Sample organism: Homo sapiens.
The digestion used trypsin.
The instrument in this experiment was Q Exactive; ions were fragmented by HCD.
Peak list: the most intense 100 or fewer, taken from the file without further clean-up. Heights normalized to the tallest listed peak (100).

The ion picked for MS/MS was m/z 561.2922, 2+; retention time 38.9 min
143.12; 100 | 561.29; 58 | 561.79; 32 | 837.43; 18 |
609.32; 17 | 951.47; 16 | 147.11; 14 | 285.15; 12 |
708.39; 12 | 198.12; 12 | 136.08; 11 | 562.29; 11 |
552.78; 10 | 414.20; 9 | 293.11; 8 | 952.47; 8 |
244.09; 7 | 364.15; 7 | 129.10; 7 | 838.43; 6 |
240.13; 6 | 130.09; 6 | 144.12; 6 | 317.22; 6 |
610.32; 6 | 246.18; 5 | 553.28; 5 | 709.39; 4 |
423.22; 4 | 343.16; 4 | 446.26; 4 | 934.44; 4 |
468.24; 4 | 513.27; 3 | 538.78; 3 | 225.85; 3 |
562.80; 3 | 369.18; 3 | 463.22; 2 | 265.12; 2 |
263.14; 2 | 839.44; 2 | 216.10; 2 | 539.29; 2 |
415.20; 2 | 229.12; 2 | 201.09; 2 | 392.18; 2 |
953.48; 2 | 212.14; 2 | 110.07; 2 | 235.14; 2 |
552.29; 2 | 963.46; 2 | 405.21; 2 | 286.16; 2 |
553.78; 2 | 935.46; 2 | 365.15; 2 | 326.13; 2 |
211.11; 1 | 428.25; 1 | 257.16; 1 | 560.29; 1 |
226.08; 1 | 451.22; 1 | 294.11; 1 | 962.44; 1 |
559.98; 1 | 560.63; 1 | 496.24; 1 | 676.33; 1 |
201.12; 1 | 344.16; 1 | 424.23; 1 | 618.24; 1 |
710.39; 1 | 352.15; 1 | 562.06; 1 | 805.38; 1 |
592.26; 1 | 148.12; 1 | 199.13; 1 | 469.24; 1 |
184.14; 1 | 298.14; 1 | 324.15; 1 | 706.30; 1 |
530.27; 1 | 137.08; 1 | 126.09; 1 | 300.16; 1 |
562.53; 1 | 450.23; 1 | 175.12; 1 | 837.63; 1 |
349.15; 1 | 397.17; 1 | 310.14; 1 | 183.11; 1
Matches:
#1 [Carbamidomethyl]-LNEVYEAVK | 85%
Chemical formula: C50H80N12O17
Error: -5.9 ppm
Intensity explained: 87%
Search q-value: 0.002
What each peak is:
y1	147.11
y2	246.18
y3	317.22
y4	446.26
y5	609.32
y6	708.39
y7	837.43
y8	951.47
b2	285.15
b3	414.20
b4	513.27
b5	676.33
b6	805.38
y1-H2O	129.10
y1-NH3	130.09
y4-H2O	428.25
y8-NH3	934.44
b3-NH3	397.17
b4-NH3	496.24
a1	143.12
a2	257.16
precursor-H2O^2+	552.29
precursor-NH3^2+	552.78
precursor^2+	561.29
int EA	201.09
int EV-CO	201.12
int EV-H2O	211.11
int NE-CO	216.10
int NE-H2O	226.08
int EV	229.12
int VY-CO	235.14
int NE	244.09
int VY	263.14
int YE-CO	265.12
int YE	293.11
int EAV	300.16
int NEV	343.16
int YEA	364.15
int EVY	392.18
int VYEA	463.22
imm Y	136.08
imm Y 13C	137.08
a1 13C	144.12
y1 13C	148.12
b2 13C	286.16
int YE 13C	294.11
int NEV 13C	344.16
int YEA 13C	365.15
b3 13C	415.20
precursor-NH3^2+ 13C	553.28
precursor-NH3^2+ 13C2	553.78
precursor^2+ 13C	561.79
precursor^2+ 13C2	562.29
precursor^2+ 13C3	562.80
y5 13C	610.32
y6 13C	709.39
y6 13C2	710.39
y7 13C	838.43
y7 13C2	839.44
y8-NH3 13C	935.46
y8 13C	952.47
y8 13C2	953.48